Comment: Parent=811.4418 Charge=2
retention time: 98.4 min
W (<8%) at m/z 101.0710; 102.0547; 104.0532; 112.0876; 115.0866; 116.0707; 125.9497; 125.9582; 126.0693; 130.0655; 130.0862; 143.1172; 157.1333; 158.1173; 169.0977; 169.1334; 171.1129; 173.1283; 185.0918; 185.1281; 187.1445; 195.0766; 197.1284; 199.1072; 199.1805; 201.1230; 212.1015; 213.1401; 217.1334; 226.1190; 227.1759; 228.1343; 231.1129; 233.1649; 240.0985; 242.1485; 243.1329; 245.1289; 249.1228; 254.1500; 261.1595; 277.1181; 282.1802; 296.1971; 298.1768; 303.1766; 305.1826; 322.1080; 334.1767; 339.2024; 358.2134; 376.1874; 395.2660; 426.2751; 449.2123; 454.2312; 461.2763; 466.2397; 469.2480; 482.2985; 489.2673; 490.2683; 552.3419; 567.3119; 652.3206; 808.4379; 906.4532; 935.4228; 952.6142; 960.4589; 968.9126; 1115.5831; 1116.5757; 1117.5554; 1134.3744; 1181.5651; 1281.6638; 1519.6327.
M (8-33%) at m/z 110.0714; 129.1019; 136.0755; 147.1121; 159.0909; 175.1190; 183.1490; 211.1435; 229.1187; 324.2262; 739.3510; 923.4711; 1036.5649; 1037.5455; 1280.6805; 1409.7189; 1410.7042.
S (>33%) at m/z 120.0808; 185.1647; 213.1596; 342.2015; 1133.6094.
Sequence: LVEFPLLASWYQR
Estimated probability: 99%
Next best: nothing close
Modifications: none | Calculated mass: 1620.8664 Da | Precursor error: +1.6 ppm | Share of listed intensity explained: 72% | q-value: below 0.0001 | Measured neutral mass: 1620.869 Da
Matched peaks:
ion	m/z
y1	175.1190
y2	303.1766
y3	466.2397
y4	652.3206
y5	739.3510
y7	923.4711
y8	1036.5649
y9	1133.6094
y9^2+	567.3119
y10	1280.6805
y11	1409.7189
b2	213.1596
b3	342.2015
b4	489.2673
y3-17	449.2123
y7-17	906.4532
y9-17	1116.5757
a2	185.1647
a4	461.2763
int. LA-28	157.1333
int. PL-28	183.1490
int. LA	185.1281
int. LL-28	199.1805
int. VE-28	201.1230
int. PL	211.1435
int. FP-28	217.1334
int. LL	227.1759
int. VE	229.1187
int. FP	245.1289
int. EF-28	249.1228
int. EF	277.1181
int. PLL	324.2262
int. FPL	358.2134
int. VEF	376.1874
int. PLLA	395.2660
int. PLLAS	482.2985
imm. Q	101.0710
imm. E	102.0547
imm. R-17	112.0876
imm. F	120.0808
imm. Y	136.0755
imm. W	159.0909

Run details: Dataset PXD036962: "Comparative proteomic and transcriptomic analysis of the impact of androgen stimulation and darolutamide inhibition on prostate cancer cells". Species sampled: Homo sapiens. Sample conditions: strain: VCaP; material: prostate cancer cell line. The digestion used trypsin. Precursors were fragmented using HCD; instrument: Q Exactive Plus.